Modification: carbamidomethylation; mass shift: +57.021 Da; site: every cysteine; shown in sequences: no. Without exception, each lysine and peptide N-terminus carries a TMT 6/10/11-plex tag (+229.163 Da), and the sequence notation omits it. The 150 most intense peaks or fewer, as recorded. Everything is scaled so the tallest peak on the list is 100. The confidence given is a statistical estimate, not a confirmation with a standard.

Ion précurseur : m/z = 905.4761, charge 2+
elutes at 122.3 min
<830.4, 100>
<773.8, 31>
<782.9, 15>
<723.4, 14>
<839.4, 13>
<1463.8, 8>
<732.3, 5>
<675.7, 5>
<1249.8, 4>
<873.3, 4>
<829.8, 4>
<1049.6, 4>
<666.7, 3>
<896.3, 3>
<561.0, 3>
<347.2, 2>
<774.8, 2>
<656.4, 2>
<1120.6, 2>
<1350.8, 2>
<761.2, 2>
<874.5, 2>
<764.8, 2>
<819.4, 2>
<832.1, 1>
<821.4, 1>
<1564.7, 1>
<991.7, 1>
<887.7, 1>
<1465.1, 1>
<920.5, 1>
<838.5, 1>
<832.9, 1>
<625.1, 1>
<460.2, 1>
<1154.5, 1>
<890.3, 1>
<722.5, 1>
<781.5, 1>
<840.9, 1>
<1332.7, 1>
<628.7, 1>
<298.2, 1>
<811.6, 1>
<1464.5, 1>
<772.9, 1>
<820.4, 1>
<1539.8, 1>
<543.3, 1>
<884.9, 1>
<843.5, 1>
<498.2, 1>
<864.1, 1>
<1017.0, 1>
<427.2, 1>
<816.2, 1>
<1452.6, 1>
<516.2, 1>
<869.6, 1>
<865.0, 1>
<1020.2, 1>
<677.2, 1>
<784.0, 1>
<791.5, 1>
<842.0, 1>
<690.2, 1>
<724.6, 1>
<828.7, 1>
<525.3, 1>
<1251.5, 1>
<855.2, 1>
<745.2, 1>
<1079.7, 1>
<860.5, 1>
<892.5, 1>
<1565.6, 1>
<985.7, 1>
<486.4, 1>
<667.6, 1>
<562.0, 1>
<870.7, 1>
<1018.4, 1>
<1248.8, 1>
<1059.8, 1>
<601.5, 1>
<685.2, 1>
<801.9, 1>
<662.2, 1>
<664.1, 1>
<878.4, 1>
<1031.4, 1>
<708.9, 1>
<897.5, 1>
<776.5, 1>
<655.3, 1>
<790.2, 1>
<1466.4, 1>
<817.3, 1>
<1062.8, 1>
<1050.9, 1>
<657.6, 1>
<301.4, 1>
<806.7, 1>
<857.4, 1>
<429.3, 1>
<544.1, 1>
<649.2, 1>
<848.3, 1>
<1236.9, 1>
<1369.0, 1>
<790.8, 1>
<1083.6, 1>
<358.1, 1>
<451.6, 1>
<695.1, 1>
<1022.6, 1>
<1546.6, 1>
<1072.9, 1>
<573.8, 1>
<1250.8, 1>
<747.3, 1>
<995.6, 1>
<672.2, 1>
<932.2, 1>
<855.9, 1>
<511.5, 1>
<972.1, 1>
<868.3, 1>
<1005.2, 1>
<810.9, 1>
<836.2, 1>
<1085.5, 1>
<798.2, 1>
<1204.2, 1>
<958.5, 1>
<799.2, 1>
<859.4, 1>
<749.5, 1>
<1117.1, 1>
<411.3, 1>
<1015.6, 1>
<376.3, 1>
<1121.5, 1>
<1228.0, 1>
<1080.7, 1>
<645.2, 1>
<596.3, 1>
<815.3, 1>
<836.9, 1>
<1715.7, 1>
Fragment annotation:
347.2  y3
656.4  b4
1049.6  b7
1120.6  b8
1463.8  b11
873.3  y8-NH3
896.3  prec-H2O^2+
657.6  b4 iso1
1121.5  b8 iso1
Call: QQGLYTEAETLTLN - 90%
Mods: only the fixed ones
Calculated mass: 1808.9359 Da
Precursor error: +1.0 ppm
Matched intensity: 9%
Taxon: Paratrimastix pyriformis
Observed mass: 1808.938 Da
Specificity: one end was not made by the enzyme
Residues whose order the peaks leave open: Q1-L4, Y5-E7, E9-L11, T12-N14

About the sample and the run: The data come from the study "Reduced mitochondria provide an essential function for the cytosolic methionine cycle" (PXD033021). In terms of species, the sample is from Paratrimastix pyriformis. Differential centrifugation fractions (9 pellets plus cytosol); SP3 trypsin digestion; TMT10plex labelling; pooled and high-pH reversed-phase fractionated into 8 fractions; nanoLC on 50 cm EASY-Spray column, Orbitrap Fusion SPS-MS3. Experimental condition: material: cells; tmt channels: differential centrifugation subcellular fractions (LOPIT). Enzyme: trypsin. Note that the data were acquired on Orbitrap Fusion with CID fragmentation. Fragment masses are of low resolution, good to about 0.5 m/z.